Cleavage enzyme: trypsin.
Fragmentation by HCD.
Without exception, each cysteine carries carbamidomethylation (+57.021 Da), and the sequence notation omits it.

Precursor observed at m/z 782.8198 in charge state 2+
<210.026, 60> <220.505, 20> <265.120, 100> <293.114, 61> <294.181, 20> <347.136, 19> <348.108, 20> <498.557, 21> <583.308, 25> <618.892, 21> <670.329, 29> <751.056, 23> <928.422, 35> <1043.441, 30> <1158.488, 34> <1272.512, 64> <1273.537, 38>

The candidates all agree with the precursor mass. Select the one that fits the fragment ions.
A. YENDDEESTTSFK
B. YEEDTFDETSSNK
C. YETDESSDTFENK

YENDDEESTTSFK (A). b and y ions that find a matching peak: 8 for A, 2 for B and 2 for C.

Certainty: 0.99
What each peak is:
mz,ion
265.120,a2
1272.512,y11
293.114,b2
928.422,y8
1158.488,y10
1043.441,y9
670.329,y6
583.308,y5
294.181,y2